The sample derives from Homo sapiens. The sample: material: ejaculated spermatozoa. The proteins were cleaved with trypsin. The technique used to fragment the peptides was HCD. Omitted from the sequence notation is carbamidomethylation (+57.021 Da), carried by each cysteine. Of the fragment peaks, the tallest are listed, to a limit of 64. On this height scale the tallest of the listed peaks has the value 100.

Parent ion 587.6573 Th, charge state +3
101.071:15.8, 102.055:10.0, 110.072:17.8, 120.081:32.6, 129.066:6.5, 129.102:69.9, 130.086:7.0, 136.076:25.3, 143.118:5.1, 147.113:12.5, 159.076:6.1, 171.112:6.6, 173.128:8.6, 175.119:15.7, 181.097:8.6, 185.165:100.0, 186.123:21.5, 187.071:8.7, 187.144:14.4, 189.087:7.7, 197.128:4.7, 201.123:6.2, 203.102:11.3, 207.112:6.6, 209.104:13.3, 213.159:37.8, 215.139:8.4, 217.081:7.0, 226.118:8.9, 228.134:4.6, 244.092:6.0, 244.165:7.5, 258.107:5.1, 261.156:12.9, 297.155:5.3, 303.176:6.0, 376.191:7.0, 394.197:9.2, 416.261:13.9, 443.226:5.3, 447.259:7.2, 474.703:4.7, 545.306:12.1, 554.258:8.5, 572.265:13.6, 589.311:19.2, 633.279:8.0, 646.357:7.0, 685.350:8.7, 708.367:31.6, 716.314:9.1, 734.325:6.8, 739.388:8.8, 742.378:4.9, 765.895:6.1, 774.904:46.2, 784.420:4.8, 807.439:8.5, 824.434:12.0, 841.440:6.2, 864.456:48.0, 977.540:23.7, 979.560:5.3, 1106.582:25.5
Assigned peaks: immonium Q (101.07); immonium E (102.06); int. AG (129.07); immonium Y (136.08); int. VA-CO (143.12); int. GE-CO (159.08); int. VA (171.11); y1 (175.12); a2 (185.17); int. GK (186.12); int. GE (187.07); b2 (213.16); int. VAG (228.13); int. GEG (244.09); int. AGE (258.11); y2 (303.18); y3 (416.26); y4 (545.31); y11++ (646.36); y5 (708.37); y13++ (739.39); y14-H2O++ (765.90); y14++ (774.90); b8 (784.42); y6 (807.44); y15++ (824.43); y7 (864.46); y8 (977.54); y9 (1106.58)
Ranking:
- IVAGEGKEIGVYELQR | near certain
Modifications: none | Calculated mass: 1759.9468 Da | Matched intensity: 57% | Bonds covered: 13 of 15 | Source protein: Calpain-11 (CAPN11, Q9UMQ6) | Location: 578-593 | Residues the ladder does not order: G4-E5, G6-K7